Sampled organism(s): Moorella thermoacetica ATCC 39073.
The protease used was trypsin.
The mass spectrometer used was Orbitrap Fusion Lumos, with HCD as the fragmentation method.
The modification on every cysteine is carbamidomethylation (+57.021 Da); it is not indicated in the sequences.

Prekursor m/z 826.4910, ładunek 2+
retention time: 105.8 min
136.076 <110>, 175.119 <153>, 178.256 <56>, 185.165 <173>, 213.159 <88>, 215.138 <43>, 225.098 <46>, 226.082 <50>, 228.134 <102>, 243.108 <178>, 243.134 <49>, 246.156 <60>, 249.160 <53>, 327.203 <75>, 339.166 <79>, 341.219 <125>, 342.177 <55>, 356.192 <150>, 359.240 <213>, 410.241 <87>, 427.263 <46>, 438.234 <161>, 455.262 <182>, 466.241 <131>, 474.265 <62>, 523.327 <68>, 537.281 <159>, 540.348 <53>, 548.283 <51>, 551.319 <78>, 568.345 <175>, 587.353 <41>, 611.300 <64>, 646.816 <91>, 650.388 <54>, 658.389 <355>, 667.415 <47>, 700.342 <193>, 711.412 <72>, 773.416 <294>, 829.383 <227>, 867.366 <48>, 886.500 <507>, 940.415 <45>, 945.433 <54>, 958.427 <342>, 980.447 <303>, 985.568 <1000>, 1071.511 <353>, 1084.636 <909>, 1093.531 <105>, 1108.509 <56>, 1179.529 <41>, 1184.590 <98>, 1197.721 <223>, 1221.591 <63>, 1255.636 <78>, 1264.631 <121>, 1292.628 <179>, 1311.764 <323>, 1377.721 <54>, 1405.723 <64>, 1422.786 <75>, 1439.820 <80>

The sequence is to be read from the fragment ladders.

Since the precursor at m/z 826.4910 has charge 2+, its neutral mass is 1650.967 Da.

The y series is read from the C-terminus and starts from water plus a proton (19.018):
y1 175.119: +156.101 = R
y2 246.156: +71.037 = A
y3 359.240: +113.084 = L/I
y4 474.265: +115.025 = D
y5 587.353: +113.088 = L/I
y6 658.389: +71.036 = A
y7 773.416: +115.027 = D
y8 886.500: +113.084 = L/I
y9 985.568: +99.068 = V
y10 1084.636: +99.068 = V
y11 1197.721: +113.085 = L/I
y12 1311.764: +114.043 = N
y13 1439.820: +128.056 = Q
Final y -> MH+: 212.15 = possibly L/I + V (order not shown)

We read the b series from the N-terminus, starting from a proton (1.007):
b2 213.159: +212.152 = possibly L/I + V (order not shown)
b3 341.219: +128.060 = Q
b4 455.262: +114.043 = N
b5 568.345: +113.083 = L/I
b6 667.415: +99.070 = V

Together the steps give <gap 212.152>QNLVVLDALDLAR, with each open stretch written as its mass. L = Leu or Ile.

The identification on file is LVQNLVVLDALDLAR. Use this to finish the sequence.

212.152 Da is LV, whose residues add up to 212.152.
The whole peptide comes to 1650.967 Da, against 1650.967 measured.

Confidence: 99%
Peak annotations:
175.119 y1
185.165 a2
213.159 b2
228.134 internal-VQ
243.108 internal-QN
246.156 y2
327.203 internal-NLV
341.219 b3
342.177 internal-VQN
356.192 internal-QNL
359.240 y3
438.234 b4-NH3
455.262 b4
474.265 y4
540.348 a5
551.319 b5-NH3
568.345 b5
587.353 y5
650.388 b6-NH3
658.389 y6
667.415 b6
711.412 y13-H2O(2+)
773.416 y7
886.500 y8
985.568 y9
1084.636 y10
1197.721 y11
1311.764 y12
1422.786 y13-NH3
1439.820 y13
Looks chimeric with: IYDRPGYDLQAILEEYAGYAR (3+, m/z 826.08): y4 466.241, y5 537.281, b4 548.283, y6 700.342, y7 829.383, y8 958.427, b8 980.447, y9 1071.511, b9 1093.531, y10 1184.590, b10 1221.591, y11 1255.636, b11 1292.628